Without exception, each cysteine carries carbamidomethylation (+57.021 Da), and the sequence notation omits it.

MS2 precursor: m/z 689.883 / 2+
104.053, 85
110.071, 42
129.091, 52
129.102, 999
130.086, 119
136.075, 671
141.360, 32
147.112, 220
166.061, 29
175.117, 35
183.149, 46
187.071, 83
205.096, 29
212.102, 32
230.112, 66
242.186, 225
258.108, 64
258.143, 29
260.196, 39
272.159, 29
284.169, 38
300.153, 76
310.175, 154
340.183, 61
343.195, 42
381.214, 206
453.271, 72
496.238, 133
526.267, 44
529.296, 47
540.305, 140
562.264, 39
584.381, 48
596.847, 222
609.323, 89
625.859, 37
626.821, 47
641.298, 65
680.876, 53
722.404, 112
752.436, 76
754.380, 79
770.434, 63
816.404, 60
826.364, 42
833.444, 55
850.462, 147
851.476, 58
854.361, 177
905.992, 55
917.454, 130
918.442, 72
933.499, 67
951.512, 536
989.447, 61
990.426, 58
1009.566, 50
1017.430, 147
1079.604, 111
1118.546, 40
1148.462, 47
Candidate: ADLKTQIIDAYK 99%
Elemental formula: C62H103N15O20
Bond coverage: 10 of 11
Precursor neutral mass: 1377.751 Da
Residues the ladder does not order: A1-D2
Labelled peaks:
129.102 y1-18
130.086 y1-17
136.075 imm. Y
147.112 y1
187.071 b2
212.102 internal TQ-18
230.112 internal TQ
242.186 internal LK
272.159 a3
300.153 b3
310.175 y2
343.195 internal TQI
381.214 y3
496.238 y4
529.296 b5
540.305 y9^2+
596.847 y10^2+
609.323 y5
680.876 p-18^2+
722.404 y6
770.434 b7
833.444 y7-17
850.462 y7
933.499 y8-18
951.512 y8
1079.604 y9
Another precursor seems to contribute: RFEEEYYMYLDQNHK (3+), giving y2 284.169, y4 526.267, y5 641.298, y6 754.380, b6 854.361, b7 1017.430, b8 1148.462

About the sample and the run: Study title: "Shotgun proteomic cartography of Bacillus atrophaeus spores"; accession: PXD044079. The sample was taken from Bacillus atrophaeus ATCC 9372. Sample conditions: strain: ATCC 9372; material: spores; extract: SDS-PAGE single band, trypsin digest. The enzyme used for digestion was trypsin. The spectra were recorded on Q Exactive HF.